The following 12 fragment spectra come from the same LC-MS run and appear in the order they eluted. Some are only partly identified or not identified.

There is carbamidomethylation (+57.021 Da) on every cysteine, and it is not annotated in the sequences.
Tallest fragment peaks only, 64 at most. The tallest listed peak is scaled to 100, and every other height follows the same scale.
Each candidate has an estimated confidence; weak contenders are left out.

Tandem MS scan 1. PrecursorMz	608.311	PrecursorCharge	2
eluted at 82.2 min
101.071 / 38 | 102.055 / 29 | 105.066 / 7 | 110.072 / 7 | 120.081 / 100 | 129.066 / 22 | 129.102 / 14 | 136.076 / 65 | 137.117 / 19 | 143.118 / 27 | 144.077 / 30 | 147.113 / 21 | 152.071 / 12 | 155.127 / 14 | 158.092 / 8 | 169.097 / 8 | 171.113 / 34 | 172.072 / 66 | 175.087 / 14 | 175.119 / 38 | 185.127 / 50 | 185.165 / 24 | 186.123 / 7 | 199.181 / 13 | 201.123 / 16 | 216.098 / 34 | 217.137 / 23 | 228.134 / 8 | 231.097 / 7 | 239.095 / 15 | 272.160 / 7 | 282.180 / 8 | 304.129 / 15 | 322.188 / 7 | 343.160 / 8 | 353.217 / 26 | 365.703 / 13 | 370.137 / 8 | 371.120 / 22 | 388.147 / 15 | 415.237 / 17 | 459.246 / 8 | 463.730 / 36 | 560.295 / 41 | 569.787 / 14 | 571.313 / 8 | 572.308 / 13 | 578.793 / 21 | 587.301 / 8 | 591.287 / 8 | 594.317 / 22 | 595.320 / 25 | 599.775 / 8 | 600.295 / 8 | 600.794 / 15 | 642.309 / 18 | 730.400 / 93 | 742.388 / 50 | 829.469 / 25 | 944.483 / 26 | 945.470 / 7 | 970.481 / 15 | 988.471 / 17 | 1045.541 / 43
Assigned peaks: [(175.119, "y_1"), (322.188, "y_2"), (459.246, "y_3"), (560.295, "y_4"), (730.400, "y_6"), (365.703, "y_6++"), (829.469, "y_7"), (415.237, "y_7++"), (1045.541, "y_9"), (158.092, "y_1-NH3"), (272.160, "int(GIT)"), (101.071, "imm(Q)"), (110.072, "imm(H)"), (120.081, "imm(F)")]
Possible peptides:
  [Acetyl]-QTDVGITHFR (99%)
Molecular formula: C53H82N16O17
Cleavages seen: 7 of 9

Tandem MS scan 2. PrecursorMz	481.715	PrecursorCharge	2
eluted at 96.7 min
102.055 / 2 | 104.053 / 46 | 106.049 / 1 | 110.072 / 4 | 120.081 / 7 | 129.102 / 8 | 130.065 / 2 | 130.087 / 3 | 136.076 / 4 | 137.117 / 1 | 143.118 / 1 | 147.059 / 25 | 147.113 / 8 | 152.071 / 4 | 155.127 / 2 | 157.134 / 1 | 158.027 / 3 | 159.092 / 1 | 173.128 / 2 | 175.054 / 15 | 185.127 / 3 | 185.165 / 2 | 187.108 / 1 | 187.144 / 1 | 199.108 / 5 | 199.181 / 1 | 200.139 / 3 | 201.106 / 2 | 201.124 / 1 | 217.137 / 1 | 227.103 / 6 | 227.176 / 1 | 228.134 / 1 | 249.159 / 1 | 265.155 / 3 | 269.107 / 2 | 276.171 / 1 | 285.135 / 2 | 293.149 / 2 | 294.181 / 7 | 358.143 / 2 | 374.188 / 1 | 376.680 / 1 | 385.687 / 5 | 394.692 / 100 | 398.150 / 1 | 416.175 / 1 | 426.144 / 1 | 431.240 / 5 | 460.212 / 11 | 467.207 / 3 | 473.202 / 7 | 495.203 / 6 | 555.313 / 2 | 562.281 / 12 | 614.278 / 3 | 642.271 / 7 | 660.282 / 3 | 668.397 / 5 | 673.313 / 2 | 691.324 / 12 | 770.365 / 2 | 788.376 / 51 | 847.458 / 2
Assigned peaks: [(147.113, "y_1"), (294.181, "y_2"), (431.240, "y_3"), (562.281, "y_4"), (691.324, "y_5"), (788.376, "y_6"), (394.692, "y_6++"), (175.054, "b_1"), (129.102, "y_1-H2O"), (130.087, "y_1-NH3"), (276.171, "y_2-H2O"), (673.313, "y_5-H2O"), (770.365, "y_6-H2O"), (385.687, "y_6-H2O++"), (147.059, "a_1"), (473.202, "p-NH3++"), (199.108, "int(PE-CO)"), (227.103, "int(PE)"), (269.107, "int(MH)"), (285.135, "int(HF)"), (358.143, "int(PEM)"), (398.150, "int(EMH)"), (416.175, "int(MHF)"), (495.203, "int(PEMH)"), (642.271, "int(PEMHF)"), (102.055, "imm(E)"), (104.053, "imm(M)"), (110.072, "imm(H)"), (120.081, "imm(F)")]
Possible peptides:
  [Carbamyl]-MPEMHFK (99%)
Molecular formula: C42H63N11O11S2
Cleavages seen: 6 of 6

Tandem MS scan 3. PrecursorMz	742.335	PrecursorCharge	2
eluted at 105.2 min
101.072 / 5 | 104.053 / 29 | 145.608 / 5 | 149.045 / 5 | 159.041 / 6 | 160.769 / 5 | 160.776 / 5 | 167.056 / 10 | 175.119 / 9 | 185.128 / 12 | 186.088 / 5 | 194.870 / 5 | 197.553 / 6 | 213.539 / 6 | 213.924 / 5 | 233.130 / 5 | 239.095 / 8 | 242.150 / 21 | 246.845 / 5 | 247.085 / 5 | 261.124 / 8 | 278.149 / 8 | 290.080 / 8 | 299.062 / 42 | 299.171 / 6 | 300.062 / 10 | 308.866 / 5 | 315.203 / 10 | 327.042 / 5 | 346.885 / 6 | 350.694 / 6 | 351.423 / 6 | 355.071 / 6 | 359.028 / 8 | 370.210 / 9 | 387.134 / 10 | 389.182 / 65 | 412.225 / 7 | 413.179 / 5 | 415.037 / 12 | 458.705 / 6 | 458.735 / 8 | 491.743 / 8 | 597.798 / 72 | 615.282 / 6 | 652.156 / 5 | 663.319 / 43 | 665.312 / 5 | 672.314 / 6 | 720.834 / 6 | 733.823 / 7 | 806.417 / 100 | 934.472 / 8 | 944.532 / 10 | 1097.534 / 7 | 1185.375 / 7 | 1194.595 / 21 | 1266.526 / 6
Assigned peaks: [(175.119, "y_1"), (806.417, "y_7"), (934.472, "y_8"), (1097.534, "y_9"), (1194.595, "y_10"), (597.798, "y_10++"), (663.319, "y_11++"), (159.041, "b_1"), (290.080, "b_2"), (387.134, "b_3"), (458.735, "y_8-H2O++"), (733.823, "p-NH3++"), (233.130, "int(PY-CO)"), (261.124, "int(PY)"), (389.182, "int(PYQ)"), (101.072, "imm(Q)"), (104.053, "imm(M)")]
Possible peptides:
  [Carbamyl]-DMPYQPFSKGDR (99%)
Molecular formula: C64H94N18O21S
Cleavages seen: 6 of 11

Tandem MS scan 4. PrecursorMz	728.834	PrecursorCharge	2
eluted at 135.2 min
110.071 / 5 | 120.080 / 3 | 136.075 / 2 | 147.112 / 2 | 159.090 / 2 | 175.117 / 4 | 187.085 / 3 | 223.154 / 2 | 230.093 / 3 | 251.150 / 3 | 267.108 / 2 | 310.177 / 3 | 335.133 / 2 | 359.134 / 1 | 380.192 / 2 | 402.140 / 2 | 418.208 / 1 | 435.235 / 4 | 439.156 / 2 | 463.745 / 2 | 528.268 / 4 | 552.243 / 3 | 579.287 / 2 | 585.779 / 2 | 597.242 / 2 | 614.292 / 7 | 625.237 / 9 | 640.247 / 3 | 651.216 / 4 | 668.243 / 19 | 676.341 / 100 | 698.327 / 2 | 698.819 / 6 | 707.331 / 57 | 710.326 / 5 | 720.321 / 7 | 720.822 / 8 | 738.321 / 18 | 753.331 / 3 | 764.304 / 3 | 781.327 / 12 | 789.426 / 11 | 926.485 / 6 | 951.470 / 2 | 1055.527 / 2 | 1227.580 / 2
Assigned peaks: [(175.117, "y_1"), (435.235, "y_3"), (579.287, "y_5"), (676.341, "y_6"), (789.426, "y_7"), (926.485, "y_8"), (463.745, "y_8++"), (1055.527, "y_9"), (528.268, "y_9++"), (585.779, "y_10++"), (1227.580, "y_11"), (614.292, "y_11++"), (230.093, "b_1"), (402.140, "b_3"), (668.243, "b_5"), (781.327, "b_6"), (418.208, "y_3-NH3"), (640.247, "a_5"), (753.331, "a_6"), (720.321, "p-NH3++"), (223.154, "int(HI-CO)"), (251.150, "int(HI)"), (267.108, "int(EH)"), (380.192, "int(EHI)"), (439.156, "int(GDEH)"), (110.071, "imm(H)"), (136.075, "imm(Y)"), (159.090, "imm(W)"), (720.822, "p-NH3++ isotope")]
Possible peptides:
  [Carbamyl]-WGDEHIPGSPYR (99%)
Molecular formula: C65H89N19O20
Cleavages seen: 9 of 11

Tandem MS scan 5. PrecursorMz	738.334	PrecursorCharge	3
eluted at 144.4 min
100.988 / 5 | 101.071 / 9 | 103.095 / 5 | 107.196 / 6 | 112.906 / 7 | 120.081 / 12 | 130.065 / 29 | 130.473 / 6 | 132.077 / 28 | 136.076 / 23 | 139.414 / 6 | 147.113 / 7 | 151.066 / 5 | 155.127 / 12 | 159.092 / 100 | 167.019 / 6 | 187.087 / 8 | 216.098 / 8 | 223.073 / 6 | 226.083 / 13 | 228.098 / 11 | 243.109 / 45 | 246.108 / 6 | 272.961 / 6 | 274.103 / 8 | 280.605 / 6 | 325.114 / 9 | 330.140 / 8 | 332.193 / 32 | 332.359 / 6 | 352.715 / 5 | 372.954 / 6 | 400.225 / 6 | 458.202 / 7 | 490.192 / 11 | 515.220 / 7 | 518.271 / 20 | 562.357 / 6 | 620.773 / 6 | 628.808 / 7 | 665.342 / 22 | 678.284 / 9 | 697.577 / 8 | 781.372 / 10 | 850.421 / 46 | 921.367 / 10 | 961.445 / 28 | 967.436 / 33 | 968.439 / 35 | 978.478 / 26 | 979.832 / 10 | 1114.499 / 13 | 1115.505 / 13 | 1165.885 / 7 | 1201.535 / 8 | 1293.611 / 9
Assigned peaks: [(147.113, "y_1"), (332.193, "y_3"), (518.271, "y_4"), (665.342, "y_5"), (850.421, "y_7"), (978.478, "y_8"), (243.109, "b_2"), (330.140, "b_3"), (458.202, "b_4"), (515.220, "b_5"), (678.284, "b_6"), (921.367, "b_8"), (961.445, "y_8-NH3"), (226.083, "b_2-NH3"), (216.098, "int(QS)"), (101.071, "imm(Q)"), (120.081, "imm(F)"), (136.076, "imm(Y)"), (159.092, "imm(W)")]
Possible peptides:
  NQSQGYN[Deamidated]QWQQGQFWGQK (45%)
  NQSQGYNQ[Deamidated]WQQGQFWGQK (35%)
  NQSQGYNQWQ[Deamidated]QGQFWGQK (10%)

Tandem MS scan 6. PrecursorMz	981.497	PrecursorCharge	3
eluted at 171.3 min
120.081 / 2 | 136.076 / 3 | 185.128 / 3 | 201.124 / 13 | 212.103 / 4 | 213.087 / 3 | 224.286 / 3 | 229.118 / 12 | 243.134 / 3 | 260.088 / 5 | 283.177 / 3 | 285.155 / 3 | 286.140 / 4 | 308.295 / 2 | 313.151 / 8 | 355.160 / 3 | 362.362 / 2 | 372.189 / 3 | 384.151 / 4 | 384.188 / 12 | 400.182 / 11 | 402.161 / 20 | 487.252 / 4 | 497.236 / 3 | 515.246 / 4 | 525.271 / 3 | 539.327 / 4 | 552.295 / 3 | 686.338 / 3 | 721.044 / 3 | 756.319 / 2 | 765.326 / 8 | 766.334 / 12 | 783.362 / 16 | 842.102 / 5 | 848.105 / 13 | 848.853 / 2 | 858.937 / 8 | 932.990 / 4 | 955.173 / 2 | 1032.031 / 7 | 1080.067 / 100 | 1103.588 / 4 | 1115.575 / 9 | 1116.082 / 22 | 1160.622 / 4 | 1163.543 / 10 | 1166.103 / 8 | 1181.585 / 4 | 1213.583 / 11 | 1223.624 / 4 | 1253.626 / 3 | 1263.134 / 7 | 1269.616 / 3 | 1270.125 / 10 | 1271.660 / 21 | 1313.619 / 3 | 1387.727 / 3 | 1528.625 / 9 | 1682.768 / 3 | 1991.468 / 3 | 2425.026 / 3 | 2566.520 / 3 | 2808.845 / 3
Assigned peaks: [(1103.588, "y_10"), (552.295, "y_10++"), (1387.727, "y_13"), (1080.067, "y_20++"), (1115.575, "y_21++"), (1166.103, "y_22++"), (1271.660, "y_24++"), (229.118, "b_2"), (286.140, "b_3"), (400.182, "b_4"), (497.236, "b_5"), (783.362, "b_8"), (372.189, "y_7-NH3++"), (1263.134, "y_24-NH3++"), (766.334, "b_8-NH3"), (201.124, "a_2"), (212.103, "int(NP)"), (243.134, "int(EL)"), (285.155, "int(LGN)"), (313.151, "int(PNT)"), (384.188, "int(PNTA)"), (120.081, "imm(F)"), (1116.082, "y_21++ isotope")]
Possible peptides:
  DLGNPNTAPPTPELHGINPVFLSSNPSR as its M+1 isotope (85%)
Molecular formula: C129H201N37O42
Cleavages seen: 9 of 27

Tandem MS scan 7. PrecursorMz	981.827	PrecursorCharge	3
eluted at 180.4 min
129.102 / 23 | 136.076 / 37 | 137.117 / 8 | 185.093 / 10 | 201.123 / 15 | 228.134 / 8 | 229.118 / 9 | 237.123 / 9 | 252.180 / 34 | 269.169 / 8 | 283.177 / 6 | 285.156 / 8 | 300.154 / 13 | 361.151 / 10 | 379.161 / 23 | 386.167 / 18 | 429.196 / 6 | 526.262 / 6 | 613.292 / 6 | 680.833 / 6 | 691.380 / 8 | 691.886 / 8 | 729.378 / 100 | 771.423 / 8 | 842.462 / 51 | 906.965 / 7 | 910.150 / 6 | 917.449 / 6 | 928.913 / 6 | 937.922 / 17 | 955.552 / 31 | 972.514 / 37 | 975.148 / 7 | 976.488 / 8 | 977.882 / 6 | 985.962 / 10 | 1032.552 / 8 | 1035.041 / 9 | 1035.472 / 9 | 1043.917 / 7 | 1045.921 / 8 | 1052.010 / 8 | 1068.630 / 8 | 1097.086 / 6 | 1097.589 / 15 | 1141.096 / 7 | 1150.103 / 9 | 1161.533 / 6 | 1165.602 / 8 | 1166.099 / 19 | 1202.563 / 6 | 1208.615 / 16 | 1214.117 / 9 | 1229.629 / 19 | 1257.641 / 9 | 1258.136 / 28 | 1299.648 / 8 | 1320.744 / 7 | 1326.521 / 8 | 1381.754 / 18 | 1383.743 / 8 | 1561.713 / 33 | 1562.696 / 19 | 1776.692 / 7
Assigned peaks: [(729.378, "y_6"), (842.462, "y_7"), (955.552, "y_8"), (1068.630, "y_9"), (1381.754, "y_12"), (691.380, "y_12++"), (1032.552, "y_18++"), (1214.117, "y_21++"), (1257.641, "y_22++"), (300.154, "b_3"), (429.196, "b_4"), (1035.472, "b_9"), (1561.713, "b_14"), (937.922, "b_17++"), (129.102, "y_1-H2O"), (1097.086, "y_19-H2O++"), (1141.096, "y_20-NH3++"), (928.913, "b_17-H2O++"), (985.962, "b_18-NH3++"), (185.093, "int(PS)"), (201.123, "int(LS)"), (228.134, "int(NL)"), (229.118, "int(DL)"), (691.886, "y_12++ isotope"), (1097.589, "y_19-H2O++ isotope"), (1258.136, "y_22++ isotope")]
Possible peptides:
  ADLESESFRPNLSDPSELLLPDQIEK as its M+1 isotope (90%)
Molecular formula: C128H204N32O47
Cleavages seen: 10 of 25

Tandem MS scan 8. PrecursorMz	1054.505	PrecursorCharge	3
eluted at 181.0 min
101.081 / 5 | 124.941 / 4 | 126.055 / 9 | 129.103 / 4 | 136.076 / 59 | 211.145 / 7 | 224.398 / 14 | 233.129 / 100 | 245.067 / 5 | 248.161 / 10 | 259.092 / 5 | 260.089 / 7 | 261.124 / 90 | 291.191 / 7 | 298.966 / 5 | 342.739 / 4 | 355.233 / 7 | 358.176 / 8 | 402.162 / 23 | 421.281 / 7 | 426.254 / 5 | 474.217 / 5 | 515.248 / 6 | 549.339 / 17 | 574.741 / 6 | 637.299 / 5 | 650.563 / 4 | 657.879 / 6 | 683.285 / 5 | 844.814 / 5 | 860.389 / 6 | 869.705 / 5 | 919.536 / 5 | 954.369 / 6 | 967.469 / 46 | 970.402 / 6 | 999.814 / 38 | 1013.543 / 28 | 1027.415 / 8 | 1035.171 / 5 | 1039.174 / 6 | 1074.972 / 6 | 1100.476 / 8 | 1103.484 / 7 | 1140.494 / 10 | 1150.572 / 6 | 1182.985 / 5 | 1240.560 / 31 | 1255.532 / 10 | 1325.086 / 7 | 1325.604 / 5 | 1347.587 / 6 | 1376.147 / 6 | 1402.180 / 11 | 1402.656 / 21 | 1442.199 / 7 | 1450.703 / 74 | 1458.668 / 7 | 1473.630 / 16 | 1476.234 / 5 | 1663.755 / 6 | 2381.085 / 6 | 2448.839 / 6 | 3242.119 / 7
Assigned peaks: [(248.161, "y_2"), (970.402, "y_8"), (1027.415, "y_9"), (1140.494, "y_10"), (1255.532, "y_11"), (1473.630, "y_13"), (1240.560, "y_23++"), (1402.180, "y_26++"), (1450.703, "y_27++"), (967.469, "y_27+++"), (999.814, "y_28+++"), (261.124, "b_2"), (358.176, "b_3"), (129.103, "y_1-H2O"), (474.217, "y_4-H2O"), (1442.199, "y_27-NH3++"), (233.129, "a_2"), (211.145, "int(PL)"), (259.092, "int(EE)"), (421.281, "int(PPLI)"), (136.076, "imm(Y)")]
Possible peptides:
  YPPPLIPPRGEVNAADAFDIGSFDEEDTK as its M+1 isotope (90%)
Molecular formula: C142H210N34O48
Cleavages seen: 10 of 28

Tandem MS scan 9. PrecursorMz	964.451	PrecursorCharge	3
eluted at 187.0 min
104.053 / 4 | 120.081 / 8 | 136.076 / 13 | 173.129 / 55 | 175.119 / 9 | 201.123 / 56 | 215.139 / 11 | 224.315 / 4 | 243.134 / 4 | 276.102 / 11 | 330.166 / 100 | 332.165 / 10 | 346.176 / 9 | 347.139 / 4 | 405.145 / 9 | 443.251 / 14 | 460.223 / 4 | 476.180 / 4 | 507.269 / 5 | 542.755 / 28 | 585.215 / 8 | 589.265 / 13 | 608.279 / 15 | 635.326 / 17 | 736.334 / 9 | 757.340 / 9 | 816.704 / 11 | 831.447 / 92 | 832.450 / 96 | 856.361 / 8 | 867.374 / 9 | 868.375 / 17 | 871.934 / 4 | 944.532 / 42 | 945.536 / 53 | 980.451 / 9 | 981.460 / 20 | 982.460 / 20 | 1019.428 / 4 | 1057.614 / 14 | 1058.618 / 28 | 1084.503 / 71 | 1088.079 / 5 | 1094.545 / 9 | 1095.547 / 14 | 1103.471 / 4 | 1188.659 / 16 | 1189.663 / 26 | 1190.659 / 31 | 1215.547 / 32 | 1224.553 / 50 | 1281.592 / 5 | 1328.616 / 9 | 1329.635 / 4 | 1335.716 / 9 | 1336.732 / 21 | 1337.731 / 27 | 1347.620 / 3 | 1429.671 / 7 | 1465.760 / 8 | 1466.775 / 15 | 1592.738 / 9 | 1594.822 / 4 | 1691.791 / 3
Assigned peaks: [(175.119, "y_1"), (757.340, "y_6"), (1084.503, "y_9"), (542.755, "y_9++"), (1215.547, "y_10"), (608.279, "y_10++"), (1328.616, "y_11"), (1429.671, "y_12"), (1592.738, "y_13"), (1691.791, "y_14"), (1224.553, "y_21++"), (201.123, "b_2"), (330.166, "b_3"), (443.251, "b_4"), (1281.592, "b_12-NH3"), (173.129, "a_2"), (585.215, "int(PEDNE)"), (104.053, "imm(M)"), (136.076, "imm(Y)")]
Possible peptides:
  TVELPEDNETAVYTLMPMVMADQHR as its M+1 isotope (85%)
Molecular formula: C123H196N32O42S3
Cleavages seen: 11 of 24

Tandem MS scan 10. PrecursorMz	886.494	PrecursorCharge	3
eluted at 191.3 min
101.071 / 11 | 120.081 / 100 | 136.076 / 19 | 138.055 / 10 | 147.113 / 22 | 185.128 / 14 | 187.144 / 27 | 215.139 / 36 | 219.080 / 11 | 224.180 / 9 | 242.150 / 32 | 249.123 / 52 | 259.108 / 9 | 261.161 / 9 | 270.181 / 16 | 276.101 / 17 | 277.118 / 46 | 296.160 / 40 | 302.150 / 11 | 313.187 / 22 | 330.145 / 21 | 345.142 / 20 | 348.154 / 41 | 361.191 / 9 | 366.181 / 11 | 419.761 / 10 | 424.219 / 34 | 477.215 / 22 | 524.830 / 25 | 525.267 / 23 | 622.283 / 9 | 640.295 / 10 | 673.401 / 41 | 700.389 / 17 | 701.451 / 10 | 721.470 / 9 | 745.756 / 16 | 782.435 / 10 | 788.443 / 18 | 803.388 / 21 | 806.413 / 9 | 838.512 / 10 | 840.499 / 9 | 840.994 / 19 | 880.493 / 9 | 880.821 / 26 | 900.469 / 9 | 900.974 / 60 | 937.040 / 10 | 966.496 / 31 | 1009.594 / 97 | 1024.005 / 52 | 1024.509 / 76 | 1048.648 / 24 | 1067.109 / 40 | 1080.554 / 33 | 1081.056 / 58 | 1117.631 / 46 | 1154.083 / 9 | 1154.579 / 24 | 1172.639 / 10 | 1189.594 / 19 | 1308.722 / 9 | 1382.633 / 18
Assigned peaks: [(147.113, "y_1"), (701.451, "y_7"), (838.512, "y_8"), (419.761, "y_8++"), (1048.648, "y_10"), (524.830, "y_10++"), (840.499, "y_15++"), (1009.594, "y_19++"), (1067.109, "y_20++"), (1117.631, "y_21++"), (296.160, "b_3"), (424.219, "b_4"), (525.267, "b_5"), (640.295, "b_6"), (622.283, "b_6-H2O"), (880.493, "p-H2O+++"), (880.821, "p-NH3+++"), (242.150, "int(AAV)"), (270.181, "int(GVL)"), (313.187, "int(ALQ)"), (345.142, "int(QTD)"), (101.071, "imm(Q)"), (120.081, "imm(F)"), (840.994, "y_15++ isotope")]
Possible peptides:
  [Gln->pyro-Glu]-QALQTDPAAVKLENFPIHAITGVLK (90%)
Molecular formula: C122H197N31O35
Cleavages seen: 9 of 24

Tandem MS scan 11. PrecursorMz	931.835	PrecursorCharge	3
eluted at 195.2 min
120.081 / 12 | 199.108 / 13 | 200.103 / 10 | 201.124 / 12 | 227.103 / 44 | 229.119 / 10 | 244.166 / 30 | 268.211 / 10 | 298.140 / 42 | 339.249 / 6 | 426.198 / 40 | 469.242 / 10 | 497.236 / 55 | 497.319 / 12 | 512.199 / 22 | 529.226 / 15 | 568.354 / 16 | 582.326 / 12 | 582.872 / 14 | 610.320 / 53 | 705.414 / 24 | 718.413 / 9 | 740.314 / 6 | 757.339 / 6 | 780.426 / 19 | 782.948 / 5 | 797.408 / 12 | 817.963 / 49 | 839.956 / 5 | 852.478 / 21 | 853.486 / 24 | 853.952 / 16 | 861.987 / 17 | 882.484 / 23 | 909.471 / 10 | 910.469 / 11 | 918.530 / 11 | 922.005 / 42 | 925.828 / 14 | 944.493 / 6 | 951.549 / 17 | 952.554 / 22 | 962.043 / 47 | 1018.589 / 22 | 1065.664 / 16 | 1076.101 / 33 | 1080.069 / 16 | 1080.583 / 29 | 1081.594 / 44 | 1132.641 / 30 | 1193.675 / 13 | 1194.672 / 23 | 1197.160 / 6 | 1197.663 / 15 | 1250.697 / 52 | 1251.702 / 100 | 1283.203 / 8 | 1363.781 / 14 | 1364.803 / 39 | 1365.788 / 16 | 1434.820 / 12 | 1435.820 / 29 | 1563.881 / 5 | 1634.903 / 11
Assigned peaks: [(244.166, "y_2"), (1065.664, "y_10"), (582.872, "y_11++"), (861.987, "y_16++"), (918.530, "y_17++"), (962.043, "y_18++"), (1018.589, "y_19++"), (1076.101, "y_20++"), (1132.641, "y_21++"), (1197.160, "y_22++"), (229.119, "b_2"), (529.226, "b_5"), (757.339, "b_7"), (512.199, "b_5-NH3"), (740.314, "b_7-NH3"), (201.124, "a_2"), (925.828, "p-NH3+++"), (1197.663, "y_22++ isotope")]
Possible peptides:
  LDGNELDLSLSDLNEVPVKELAALPK as its M+1 isotope (90%)
Molecular formula: C123H206N30O43
Cleavages seen: 11 of 25

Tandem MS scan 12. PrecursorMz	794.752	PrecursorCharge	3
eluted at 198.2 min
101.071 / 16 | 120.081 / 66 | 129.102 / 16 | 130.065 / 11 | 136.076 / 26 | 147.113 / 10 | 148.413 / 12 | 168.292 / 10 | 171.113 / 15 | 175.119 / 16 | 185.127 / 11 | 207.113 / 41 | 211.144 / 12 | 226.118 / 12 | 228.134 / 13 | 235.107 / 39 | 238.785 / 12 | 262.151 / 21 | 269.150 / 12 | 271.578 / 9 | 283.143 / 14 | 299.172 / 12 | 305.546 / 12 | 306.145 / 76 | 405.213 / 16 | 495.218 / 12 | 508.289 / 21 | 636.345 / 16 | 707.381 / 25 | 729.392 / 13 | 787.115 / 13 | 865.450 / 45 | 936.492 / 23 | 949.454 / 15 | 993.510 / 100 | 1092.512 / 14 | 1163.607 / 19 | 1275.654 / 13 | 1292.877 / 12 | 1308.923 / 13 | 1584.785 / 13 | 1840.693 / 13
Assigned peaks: [(175.119, "y_1"), (262.151, "y_2"), (508.289, "y_4"), (636.345, "y_5"), (707.381, "y_6"), (865.450, "y_8"), (936.492, "y_9"), (993.510, "y_10"), (1163.607, "y_12"), (235.107, "b_2"), (306.145, "b_3"), (405.213, "b_4"), (1275.654, "b_13"), (729.392, "b_8-H2O"), (207.113, "a_2"), (171.113, "int(AV)"), (185.127, "int(LA)"), (228.134, "int(AVG)"), (299.172, "int(IQG)"), (101.071, "imm(Q)"), (120.081, "imm(F)")]
Possible peptides:
  SFAVGTLAETIQGLGAASAQFVSR as its M+1 isotope (90%)
Molecular formula: C105H169N29O34
Cleavages seen: 13 of 23

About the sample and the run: The sample originates from Homo sapiens. The sample: material: cells; strain: 143B.TK- and its rho0 derivative (mixed); method: SILAC labelling, Q Exactive; silac mix: rho0 cells versus parental 143B.TK- cells. The digest was prepared with trypsin. The method of fragmentation was HCD.